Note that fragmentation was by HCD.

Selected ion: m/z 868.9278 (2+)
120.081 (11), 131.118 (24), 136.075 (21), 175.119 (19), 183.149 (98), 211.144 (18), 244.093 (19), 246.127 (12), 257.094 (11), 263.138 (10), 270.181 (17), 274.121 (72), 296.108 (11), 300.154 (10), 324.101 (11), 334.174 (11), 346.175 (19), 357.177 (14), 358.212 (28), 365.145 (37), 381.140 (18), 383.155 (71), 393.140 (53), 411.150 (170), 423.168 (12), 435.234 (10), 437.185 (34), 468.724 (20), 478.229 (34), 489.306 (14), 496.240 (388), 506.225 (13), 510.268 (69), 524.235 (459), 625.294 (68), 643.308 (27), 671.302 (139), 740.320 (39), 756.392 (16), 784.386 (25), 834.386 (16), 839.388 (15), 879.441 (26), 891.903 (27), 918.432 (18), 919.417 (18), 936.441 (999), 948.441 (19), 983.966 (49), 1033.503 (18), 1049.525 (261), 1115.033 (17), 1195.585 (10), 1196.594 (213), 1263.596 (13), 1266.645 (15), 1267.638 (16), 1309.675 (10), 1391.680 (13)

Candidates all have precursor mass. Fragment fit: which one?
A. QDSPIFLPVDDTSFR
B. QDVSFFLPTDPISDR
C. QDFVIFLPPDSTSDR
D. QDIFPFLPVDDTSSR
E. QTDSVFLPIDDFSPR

Choice A, QDSPIFLPVDDTSFR. b and y ions matched: 11 for A, 2 for B, 3 for C, 3 for D and 1 for E.

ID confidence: 99%
Assigned peaks:
y8: 936.44
b5-NH3: 524.24
y9: 1049.53
y10: 1196.59
b4-NH3: 411.15
b6-NH3: 671.30
internal PI-CO: 183.15
y4: 510.27
y5: 625.29
y6: 740.32
internal PIF: 358.21
b7-NH3: 784.39
y8++: 468.72
b2: 244.09
y1: 175.12
y8-NH3: 919.42
y8-H2O: 918.43
internal PI: 211.14
y7: 839.39
imm F: 120.08
y11: 1309.68